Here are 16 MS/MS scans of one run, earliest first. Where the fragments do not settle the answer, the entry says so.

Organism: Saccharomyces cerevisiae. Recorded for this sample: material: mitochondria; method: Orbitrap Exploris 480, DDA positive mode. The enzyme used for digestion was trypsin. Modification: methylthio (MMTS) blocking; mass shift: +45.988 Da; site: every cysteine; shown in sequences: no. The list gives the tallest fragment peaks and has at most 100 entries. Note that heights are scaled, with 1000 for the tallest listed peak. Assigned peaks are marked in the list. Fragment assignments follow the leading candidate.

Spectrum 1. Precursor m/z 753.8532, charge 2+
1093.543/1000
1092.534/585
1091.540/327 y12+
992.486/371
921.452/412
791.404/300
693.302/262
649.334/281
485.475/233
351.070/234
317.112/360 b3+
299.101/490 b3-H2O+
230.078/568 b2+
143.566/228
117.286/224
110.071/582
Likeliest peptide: NDSVTAEAAAQSGASK [60%]; or none of these [40%]
Observed mass: 1505.692 Da

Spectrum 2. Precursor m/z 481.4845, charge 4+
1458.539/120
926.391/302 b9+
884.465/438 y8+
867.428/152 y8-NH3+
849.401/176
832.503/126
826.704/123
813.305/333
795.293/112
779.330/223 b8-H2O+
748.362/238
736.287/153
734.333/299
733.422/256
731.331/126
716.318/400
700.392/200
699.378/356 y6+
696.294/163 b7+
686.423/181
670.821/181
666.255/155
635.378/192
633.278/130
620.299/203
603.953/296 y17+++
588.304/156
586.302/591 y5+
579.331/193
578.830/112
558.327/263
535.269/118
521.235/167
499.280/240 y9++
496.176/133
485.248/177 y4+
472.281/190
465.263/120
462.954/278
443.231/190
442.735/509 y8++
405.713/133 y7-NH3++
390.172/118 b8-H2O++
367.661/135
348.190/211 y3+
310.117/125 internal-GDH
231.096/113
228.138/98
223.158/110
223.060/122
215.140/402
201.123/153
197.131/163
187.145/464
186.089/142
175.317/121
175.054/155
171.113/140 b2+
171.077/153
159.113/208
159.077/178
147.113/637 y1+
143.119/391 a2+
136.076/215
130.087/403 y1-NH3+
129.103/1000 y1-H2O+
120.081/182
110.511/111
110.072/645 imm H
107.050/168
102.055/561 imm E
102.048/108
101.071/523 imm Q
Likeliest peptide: IGDHGESTELGQITHSNK [99%]
Modified residues: none; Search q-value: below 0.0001; Observed mass: 1921.909 Da

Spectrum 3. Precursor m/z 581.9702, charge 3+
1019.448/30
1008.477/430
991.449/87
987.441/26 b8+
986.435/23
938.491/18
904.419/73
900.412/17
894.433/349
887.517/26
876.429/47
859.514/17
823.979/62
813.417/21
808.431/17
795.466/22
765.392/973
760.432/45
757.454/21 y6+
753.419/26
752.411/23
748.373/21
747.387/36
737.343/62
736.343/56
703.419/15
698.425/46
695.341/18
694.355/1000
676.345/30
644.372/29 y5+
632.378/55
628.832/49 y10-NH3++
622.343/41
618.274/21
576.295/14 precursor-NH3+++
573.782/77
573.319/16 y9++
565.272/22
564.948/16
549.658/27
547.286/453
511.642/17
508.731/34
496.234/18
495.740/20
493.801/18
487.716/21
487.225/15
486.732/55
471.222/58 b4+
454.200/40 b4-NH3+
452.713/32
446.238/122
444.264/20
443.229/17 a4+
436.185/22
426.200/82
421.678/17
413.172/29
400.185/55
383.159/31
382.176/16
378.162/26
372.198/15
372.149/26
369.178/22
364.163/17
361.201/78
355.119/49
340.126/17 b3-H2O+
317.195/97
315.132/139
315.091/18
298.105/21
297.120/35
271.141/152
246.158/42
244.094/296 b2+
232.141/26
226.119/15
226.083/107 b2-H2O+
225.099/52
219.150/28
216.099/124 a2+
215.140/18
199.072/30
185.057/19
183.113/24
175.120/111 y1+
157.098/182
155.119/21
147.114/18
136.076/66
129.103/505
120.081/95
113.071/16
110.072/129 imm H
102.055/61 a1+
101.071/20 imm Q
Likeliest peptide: ENNLQNHHIENILR [90%]
Modified residues: none; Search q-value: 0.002; Observed mass: 1742.889 Da

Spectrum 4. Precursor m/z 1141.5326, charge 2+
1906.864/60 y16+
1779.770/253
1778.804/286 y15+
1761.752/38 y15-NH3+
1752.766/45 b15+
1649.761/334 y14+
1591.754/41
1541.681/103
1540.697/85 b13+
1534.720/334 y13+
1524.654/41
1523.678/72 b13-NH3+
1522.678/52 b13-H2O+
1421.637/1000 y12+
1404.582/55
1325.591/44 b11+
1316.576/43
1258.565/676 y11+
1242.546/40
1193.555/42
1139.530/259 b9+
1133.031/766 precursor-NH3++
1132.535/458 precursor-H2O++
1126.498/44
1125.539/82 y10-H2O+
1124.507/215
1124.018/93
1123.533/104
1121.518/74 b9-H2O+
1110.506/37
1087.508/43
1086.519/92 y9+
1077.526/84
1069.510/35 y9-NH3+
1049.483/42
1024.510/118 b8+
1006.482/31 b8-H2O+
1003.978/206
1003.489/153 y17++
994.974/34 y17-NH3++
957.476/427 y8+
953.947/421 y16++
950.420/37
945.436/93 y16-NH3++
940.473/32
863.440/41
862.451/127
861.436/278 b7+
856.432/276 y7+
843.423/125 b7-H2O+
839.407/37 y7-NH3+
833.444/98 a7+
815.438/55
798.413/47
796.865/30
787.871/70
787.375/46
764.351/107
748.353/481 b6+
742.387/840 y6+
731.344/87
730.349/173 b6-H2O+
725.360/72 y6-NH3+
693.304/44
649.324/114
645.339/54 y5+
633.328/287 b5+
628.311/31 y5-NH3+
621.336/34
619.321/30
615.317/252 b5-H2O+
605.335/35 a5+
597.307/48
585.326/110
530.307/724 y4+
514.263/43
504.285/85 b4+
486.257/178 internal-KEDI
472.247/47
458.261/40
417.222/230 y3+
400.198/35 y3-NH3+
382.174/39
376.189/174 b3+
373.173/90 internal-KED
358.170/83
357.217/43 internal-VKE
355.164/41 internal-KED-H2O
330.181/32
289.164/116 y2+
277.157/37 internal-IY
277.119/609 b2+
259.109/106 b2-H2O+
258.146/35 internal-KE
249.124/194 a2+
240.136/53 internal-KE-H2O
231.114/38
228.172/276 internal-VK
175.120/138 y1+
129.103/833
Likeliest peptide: EFVKEDIYDGETNPDLQNR [99%]
Modified residues: none; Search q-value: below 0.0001; Observed mass: 2281.051 Da

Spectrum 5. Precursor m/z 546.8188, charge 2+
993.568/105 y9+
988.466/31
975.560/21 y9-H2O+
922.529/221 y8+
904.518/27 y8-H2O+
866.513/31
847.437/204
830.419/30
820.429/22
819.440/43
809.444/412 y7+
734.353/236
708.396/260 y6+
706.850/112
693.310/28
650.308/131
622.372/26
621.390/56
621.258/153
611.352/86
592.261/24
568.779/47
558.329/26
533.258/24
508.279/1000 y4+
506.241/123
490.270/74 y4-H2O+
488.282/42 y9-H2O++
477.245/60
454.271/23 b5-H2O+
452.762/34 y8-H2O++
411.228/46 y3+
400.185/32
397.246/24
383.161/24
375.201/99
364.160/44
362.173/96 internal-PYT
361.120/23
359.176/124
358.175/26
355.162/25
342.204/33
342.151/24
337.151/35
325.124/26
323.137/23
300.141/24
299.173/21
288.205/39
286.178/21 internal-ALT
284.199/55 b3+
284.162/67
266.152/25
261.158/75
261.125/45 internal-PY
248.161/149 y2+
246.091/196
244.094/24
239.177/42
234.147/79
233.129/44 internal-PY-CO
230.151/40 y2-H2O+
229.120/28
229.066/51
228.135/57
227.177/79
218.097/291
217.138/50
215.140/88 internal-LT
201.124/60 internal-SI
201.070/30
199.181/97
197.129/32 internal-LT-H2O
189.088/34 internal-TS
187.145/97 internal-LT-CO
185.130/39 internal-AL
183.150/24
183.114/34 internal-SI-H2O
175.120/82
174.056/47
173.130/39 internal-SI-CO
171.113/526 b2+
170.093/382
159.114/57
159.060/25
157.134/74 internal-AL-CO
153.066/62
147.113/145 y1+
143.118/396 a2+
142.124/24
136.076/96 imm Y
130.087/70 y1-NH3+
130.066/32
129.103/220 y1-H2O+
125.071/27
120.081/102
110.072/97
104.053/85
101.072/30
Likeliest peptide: VALTSIPYTK [99%]
Modified residues: none; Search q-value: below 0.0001; Observed mass: 1091.623 Da
Probable second peptide in the scan: NMLLDMNNK [z=2] - b2+ 246.091, y2+ 261.158, b3+ 359.176, y3+ 375.201, y4+ 506.241, y6+ 734.353, y7+ 847.437

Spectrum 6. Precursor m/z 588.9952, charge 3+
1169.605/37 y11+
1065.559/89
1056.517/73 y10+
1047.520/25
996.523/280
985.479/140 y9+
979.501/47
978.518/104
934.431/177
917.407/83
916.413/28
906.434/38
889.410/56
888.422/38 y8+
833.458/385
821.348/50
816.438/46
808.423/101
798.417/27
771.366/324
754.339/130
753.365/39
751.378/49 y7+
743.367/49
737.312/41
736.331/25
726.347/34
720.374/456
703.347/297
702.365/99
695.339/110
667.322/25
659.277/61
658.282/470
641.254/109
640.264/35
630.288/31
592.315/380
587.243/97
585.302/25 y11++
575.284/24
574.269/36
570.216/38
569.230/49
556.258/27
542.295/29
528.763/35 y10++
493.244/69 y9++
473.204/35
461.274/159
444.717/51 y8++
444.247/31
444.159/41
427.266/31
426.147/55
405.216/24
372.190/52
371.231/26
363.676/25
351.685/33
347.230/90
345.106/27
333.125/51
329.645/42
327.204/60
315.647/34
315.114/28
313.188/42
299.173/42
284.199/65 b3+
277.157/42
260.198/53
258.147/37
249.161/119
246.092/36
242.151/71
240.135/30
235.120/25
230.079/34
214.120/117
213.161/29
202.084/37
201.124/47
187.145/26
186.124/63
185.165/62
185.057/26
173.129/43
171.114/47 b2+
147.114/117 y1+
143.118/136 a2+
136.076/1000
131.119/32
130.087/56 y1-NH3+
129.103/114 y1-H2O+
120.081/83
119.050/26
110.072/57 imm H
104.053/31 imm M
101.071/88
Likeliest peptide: GIIVNVIAPHAETAMTK [90%]
Modified residues: none; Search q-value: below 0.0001; Observed mass: 1763.964 Da

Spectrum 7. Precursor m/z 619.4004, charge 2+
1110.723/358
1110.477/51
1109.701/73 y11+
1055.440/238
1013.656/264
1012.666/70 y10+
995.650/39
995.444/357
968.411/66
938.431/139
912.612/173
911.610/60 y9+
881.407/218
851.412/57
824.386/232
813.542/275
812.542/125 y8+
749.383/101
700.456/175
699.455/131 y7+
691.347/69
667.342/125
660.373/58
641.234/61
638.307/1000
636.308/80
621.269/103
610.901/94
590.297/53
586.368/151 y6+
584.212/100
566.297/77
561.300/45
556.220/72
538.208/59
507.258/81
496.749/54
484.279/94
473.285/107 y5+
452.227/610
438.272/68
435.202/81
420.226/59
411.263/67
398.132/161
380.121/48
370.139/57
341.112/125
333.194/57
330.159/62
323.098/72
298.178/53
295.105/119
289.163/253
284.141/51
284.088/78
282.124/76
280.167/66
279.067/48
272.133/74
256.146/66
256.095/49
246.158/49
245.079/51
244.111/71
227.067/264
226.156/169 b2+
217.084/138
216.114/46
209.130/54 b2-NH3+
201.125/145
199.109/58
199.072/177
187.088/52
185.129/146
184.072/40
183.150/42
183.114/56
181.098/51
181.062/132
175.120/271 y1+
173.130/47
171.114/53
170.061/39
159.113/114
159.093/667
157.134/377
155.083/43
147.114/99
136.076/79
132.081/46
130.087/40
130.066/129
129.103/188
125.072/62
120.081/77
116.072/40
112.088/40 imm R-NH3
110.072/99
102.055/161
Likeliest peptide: KPTVLIIGALGR [90%]
Modified residues: none; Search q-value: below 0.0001; Observed mass: 1236.786 Da

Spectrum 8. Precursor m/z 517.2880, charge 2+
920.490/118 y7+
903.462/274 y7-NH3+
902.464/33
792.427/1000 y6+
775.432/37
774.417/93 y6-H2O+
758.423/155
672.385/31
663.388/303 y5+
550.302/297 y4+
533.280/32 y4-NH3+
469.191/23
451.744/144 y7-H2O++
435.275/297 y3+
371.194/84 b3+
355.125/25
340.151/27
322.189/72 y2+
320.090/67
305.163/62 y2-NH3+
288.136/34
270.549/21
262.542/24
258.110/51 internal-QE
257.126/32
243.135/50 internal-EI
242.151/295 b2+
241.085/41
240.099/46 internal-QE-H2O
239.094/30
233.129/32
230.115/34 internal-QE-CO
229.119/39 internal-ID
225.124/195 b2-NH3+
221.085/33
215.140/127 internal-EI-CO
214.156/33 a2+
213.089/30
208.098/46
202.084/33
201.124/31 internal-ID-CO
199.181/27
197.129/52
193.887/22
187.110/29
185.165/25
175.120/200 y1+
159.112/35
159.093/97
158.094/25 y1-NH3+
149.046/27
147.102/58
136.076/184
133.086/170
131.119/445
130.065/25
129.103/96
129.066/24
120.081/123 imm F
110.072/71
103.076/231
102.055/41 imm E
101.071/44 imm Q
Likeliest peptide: LQEIDLFR [99%]
Modified residues: none; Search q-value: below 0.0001; Observed mass: 1032.561 Da

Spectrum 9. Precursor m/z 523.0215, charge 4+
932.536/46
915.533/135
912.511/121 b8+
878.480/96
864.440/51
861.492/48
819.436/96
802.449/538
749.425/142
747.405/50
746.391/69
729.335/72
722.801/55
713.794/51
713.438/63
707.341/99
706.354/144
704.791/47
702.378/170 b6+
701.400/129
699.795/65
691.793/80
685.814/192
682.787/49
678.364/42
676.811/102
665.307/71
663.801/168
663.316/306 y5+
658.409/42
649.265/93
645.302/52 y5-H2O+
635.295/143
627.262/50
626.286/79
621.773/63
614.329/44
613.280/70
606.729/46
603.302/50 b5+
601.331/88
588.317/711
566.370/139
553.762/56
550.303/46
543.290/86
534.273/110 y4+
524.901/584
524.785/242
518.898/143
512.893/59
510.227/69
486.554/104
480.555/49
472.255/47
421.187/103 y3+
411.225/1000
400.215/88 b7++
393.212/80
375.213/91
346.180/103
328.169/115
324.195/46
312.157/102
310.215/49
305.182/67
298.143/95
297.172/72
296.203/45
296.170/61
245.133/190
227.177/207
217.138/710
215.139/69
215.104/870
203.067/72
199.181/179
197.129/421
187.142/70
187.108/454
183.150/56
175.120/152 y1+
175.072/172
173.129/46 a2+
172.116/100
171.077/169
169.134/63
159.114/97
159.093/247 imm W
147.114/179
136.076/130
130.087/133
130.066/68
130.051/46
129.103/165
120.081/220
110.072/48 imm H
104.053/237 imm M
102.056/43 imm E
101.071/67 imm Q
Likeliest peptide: LSHHQVPIWQSIEIMDR [90%]
Modified residues: none; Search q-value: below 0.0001; Observed mass: 2088.057 Da

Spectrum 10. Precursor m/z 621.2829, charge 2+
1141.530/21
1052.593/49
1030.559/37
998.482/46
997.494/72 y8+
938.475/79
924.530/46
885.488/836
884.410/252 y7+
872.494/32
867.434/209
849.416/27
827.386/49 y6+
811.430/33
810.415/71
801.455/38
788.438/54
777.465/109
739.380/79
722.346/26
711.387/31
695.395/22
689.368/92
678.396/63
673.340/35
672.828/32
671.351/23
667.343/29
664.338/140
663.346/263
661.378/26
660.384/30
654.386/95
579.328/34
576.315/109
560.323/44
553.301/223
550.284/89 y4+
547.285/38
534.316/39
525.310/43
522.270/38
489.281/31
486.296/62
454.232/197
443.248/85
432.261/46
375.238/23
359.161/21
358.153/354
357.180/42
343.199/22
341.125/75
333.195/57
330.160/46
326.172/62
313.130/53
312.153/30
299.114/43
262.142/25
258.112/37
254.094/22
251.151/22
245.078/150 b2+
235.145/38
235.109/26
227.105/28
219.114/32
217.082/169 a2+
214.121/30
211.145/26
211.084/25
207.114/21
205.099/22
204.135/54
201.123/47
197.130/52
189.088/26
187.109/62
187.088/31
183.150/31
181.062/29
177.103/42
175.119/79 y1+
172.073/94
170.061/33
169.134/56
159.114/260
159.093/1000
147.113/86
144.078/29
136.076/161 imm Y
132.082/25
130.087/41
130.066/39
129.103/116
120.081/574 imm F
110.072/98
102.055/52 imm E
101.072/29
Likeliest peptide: DELGYNPFMR [99%]
Modified residues: none; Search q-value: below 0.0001; Observed mass: 1240.551 Da
Probable second peptide in the scan: IGAIHSVVFAGFSSNSLR [z=3] - y3+ 375.238, y4+ 489.281, y5+ 576.315, b6+ 579.328, y6+ 663.346, b7+ 678.396, b8+ 777.465, y7+ 810.415, y8+ 867.434, b9+ 924.530, y9+ 938.475, b11+ 1052.593

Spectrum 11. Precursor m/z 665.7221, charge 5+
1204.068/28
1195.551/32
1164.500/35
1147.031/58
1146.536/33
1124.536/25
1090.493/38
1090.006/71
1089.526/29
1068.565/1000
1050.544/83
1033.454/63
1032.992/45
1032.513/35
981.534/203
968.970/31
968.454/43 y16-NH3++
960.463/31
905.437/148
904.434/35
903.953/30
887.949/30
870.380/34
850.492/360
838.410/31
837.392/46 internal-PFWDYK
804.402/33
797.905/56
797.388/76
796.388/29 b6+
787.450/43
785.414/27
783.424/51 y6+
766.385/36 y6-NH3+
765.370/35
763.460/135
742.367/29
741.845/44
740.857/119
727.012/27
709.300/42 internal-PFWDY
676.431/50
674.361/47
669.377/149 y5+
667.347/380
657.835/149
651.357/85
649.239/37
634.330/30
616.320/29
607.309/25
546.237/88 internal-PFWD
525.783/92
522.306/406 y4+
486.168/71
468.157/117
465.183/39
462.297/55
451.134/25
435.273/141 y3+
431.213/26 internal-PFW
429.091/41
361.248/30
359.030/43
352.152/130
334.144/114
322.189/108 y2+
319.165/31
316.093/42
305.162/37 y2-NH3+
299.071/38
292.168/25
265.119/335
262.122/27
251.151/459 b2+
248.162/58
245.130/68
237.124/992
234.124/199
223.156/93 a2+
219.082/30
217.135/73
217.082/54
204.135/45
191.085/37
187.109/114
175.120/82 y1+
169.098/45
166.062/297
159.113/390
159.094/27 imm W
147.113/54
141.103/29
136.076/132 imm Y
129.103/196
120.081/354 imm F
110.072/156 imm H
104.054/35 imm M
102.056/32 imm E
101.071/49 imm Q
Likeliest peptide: IHPFWDYKPGMPHLHAQEENNNFSIFR [90%]
Modified residues: none; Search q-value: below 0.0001; Observed mass: 3323.574 Da

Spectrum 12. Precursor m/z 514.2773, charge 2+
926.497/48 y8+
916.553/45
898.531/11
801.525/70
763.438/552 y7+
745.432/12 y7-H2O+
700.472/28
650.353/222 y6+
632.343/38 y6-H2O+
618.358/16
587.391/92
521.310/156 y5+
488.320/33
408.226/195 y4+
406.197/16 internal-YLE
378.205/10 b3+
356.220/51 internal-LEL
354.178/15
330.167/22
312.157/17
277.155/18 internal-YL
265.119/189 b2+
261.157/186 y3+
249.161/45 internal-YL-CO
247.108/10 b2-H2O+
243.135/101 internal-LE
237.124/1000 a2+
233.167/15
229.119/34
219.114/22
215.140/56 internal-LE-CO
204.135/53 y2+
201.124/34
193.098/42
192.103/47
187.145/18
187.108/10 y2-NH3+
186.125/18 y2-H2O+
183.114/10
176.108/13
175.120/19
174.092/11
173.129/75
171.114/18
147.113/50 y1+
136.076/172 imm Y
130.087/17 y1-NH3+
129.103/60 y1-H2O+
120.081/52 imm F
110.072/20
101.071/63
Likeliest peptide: TYLELFGGK [99%]
Modified residues: none; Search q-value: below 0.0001; Observed mass: 1026.540 Da

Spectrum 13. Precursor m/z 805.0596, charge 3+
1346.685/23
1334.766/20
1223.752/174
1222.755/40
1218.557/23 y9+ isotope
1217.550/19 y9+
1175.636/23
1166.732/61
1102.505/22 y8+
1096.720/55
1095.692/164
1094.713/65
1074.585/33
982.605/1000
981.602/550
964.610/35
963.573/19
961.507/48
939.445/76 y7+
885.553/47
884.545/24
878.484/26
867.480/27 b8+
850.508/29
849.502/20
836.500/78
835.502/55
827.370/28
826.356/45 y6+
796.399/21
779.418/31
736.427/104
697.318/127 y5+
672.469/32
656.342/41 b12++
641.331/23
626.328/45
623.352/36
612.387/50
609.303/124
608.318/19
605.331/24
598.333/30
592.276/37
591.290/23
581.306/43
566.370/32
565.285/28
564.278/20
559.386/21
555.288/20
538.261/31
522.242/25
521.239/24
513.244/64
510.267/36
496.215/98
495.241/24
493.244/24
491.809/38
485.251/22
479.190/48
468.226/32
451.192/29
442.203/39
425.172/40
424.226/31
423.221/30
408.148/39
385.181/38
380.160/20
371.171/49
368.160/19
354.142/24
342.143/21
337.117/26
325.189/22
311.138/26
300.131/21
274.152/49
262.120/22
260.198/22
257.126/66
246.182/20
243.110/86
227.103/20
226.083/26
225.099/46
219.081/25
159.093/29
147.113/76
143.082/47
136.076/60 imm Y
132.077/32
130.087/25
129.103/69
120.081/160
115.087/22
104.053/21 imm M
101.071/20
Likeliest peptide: MPLKPNSVISEDYLEPMMYR [90%]
Modified residues: none; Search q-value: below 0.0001; Observed mass: 2412.157 Da

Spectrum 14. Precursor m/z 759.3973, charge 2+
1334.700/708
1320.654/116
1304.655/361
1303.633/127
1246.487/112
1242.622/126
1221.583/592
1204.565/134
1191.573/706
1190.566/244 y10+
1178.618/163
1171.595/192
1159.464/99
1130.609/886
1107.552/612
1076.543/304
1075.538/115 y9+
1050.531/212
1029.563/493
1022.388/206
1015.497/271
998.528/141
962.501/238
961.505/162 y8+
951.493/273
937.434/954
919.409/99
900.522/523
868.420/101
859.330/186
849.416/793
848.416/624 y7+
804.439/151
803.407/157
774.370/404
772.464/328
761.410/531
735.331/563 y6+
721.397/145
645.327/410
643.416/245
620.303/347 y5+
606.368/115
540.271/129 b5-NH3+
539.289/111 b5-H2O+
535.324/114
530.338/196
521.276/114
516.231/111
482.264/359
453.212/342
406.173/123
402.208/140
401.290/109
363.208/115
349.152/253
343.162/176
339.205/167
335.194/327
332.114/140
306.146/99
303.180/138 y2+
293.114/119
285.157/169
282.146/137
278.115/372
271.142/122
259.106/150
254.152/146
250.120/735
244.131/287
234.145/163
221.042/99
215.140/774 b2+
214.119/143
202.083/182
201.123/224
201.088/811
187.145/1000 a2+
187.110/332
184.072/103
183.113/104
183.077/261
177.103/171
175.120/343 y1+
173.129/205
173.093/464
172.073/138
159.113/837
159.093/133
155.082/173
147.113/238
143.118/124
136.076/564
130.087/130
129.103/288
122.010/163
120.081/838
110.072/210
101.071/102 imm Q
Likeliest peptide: TLIDNLIDTSEQR [99%]
Modified residues: none; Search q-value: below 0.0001; Observed mass: 1516.780 Da

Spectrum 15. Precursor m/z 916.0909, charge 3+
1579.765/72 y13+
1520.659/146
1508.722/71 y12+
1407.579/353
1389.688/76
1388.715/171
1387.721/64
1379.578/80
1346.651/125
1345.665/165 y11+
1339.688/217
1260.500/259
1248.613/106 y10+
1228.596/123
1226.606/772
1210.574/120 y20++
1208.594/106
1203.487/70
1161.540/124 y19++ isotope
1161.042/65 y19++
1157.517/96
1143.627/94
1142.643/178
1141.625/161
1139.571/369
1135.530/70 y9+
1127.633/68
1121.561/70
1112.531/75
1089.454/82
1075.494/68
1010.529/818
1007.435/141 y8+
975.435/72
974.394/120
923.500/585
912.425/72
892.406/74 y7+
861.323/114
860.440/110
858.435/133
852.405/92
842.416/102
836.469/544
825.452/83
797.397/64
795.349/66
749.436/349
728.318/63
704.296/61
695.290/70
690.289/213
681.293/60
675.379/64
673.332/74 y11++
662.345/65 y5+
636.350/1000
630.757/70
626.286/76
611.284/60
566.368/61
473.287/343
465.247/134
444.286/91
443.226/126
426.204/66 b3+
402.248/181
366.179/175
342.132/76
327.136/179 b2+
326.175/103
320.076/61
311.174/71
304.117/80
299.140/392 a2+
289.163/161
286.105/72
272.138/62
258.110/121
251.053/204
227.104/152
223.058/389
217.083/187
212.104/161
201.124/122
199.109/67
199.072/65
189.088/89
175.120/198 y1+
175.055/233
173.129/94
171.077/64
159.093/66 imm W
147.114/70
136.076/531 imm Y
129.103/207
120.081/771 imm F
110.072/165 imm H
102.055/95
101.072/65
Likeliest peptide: YYVDFDNHIAYPLKDDDLMGWR [99%]
Modified residues: none; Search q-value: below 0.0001; Observed mass: 2745.251 Da

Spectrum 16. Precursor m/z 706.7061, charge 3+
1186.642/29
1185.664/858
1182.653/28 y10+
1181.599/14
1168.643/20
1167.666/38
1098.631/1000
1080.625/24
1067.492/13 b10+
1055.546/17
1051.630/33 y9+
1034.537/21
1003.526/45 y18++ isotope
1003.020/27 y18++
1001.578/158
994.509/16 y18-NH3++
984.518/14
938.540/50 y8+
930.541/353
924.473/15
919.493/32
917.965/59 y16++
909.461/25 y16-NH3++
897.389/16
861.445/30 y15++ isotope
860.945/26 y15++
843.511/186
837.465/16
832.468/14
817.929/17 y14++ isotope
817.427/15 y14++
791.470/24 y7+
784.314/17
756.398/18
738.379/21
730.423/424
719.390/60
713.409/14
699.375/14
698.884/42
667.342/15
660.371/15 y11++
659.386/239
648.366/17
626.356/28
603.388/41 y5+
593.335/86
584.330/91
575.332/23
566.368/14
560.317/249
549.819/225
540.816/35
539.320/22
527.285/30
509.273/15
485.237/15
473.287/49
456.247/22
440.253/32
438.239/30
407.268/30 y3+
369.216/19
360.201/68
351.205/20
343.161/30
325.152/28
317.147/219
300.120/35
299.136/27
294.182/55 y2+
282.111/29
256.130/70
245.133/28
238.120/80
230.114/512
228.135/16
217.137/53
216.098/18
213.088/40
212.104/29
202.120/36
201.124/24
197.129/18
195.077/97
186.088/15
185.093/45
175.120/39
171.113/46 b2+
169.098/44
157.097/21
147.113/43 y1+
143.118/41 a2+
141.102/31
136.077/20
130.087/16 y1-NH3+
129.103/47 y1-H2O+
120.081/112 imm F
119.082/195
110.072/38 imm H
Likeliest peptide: LGINSANEHMIFSTPVLFK [90%]
Modified residues: none; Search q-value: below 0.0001; Observed mass: 2117.096 Da